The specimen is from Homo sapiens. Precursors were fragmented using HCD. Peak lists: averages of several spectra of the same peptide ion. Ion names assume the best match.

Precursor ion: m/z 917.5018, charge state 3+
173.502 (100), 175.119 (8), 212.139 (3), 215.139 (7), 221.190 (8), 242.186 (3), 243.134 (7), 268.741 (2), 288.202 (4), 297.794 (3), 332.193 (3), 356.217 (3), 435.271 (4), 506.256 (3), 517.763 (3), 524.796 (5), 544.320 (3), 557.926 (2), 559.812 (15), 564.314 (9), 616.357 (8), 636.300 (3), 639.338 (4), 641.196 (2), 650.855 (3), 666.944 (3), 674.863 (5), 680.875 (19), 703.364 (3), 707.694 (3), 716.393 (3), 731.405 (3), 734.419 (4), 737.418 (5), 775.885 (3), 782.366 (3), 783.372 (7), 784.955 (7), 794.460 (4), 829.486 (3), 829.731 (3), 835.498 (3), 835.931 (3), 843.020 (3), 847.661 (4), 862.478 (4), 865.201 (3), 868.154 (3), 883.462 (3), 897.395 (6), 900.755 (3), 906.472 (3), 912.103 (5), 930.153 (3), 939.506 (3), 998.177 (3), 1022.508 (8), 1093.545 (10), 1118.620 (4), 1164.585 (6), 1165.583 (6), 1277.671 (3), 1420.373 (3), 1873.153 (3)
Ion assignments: 175.119 [y1]; 288.202 [y2]; 435.271 [y3]; 564.314 [y4]; 734.419 [y6]; 862.478 [y7]; 1022.508 [y8]; 1093.545 [y9]; 1164.585 [y10]; 1277.671 [y11]; 639.338 [y11 2+]; 1118.620 [b10]; 559.812 [b10 2+]; 616.357 [b11 2+]; 680.875 [b12 2+]; 737.418 [b13 2+]; 829.486 [b15 2+]; 784.955 [b14-H2O 2+]; 356.217 [internal IEL]; 1165.583 [y10 iso1]
Peptide matches:
1) VIEHVEQVLAIELLAAC[+57.0215]QGIEFLR (99%)
Modified residues: carbamidomethylation on C17
Formula: C124H204N32O36S
Calculated monoisotopic mass: 2749.4837 Da
Bonds covered: 13 of 23
Taxon: Homo sapiens
Residues whose order the peaks leave open: V1-A10, G19-I20